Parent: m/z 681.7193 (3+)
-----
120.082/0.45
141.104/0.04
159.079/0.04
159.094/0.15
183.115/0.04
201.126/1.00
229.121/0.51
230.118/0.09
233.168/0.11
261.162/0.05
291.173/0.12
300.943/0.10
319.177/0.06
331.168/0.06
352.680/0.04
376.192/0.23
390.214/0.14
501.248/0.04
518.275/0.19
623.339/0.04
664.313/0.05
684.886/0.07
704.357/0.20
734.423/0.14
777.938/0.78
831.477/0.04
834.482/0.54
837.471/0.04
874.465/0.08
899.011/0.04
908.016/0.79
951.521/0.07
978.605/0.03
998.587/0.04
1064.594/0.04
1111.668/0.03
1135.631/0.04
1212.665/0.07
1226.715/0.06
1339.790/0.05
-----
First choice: DIFLSVRPGALGLWQASGR [firm, 99%]
Mods: none
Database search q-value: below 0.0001
Precursor neutral mass: 2042.136 Da
Stretches of unproven order: D1-I2, P8-L11, S17-R19
Interpreted peaks: y3 319.177 | y4 390.214 | y5 518.275 | y6 704.357 | y6++ 352.680 | y8 874.465 | y12 1212.665 | y13++ 684.886 | y14++ 734.423 | y15++ 777.938 | y16++ 834.482 | y17++ 908.016 | b2 229.121 | b3 376.192 | b7 831.477 | b12 1226.715 | b13 1339.790 | y5-NH3 501.248 | y17-H2O++ 899.011 | a2 201.126 | internal AS 159.079 | internal IF-CO 233.168 | internal IF 261.162 | imm. F 120.082 | imm. W 159.094

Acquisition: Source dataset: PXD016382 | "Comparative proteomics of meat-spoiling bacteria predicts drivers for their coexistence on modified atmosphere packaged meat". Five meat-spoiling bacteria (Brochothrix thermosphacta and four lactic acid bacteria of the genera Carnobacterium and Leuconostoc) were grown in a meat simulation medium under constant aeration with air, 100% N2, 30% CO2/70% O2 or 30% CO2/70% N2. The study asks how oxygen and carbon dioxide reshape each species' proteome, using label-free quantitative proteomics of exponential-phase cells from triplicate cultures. The digesting enzyme was trypsin. For these measurements the instrument was Q Exactive HF-X and fragmentation was done by HCD.